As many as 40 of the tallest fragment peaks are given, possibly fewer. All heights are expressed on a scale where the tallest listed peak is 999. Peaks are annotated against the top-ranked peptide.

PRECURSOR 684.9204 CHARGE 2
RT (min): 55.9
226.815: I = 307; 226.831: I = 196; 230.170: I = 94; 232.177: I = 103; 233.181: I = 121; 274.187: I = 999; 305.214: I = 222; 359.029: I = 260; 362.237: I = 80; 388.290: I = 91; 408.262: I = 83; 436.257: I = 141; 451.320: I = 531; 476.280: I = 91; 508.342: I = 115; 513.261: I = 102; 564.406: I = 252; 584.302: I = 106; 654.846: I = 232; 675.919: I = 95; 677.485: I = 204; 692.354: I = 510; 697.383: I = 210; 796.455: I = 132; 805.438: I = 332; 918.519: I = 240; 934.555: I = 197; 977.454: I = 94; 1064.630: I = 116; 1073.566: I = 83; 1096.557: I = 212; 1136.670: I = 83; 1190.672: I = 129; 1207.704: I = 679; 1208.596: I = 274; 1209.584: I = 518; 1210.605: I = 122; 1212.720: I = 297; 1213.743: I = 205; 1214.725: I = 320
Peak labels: 451.32: y1 +K[TMTpro] | 564.41: y2 +L | 677.49: y3 +L | 362.24: b1 +[TMTpro]-G | 476.28: b2 +N | 692.35: b4 +TD | 805.44: b5 +L | 918.52: b6 +L | 675.92: prec-H2O++ | 305.21: intact tag
First choice: [TMTpro]-GNTDLLK[TMTpro] (0.99)
Modifications: a TMTpro tag on the N-terminus and a TMTpro tag on K7; Precursor mass error: -0.5 ppm; Protein: Glutamine transport system substrate-binding protein (glnH, Q6MPM3); Taxon: Bdellovibrio bacteriovorus; Observed mass: 1367.826 Da

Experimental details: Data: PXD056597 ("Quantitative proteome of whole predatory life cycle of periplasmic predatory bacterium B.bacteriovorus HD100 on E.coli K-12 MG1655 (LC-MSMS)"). Source species: Bdellovibrio bacteriovorus HD100. The digesting enzyme was trypsin. Instrument of acquisition: Orbitrap Fusion Lumos.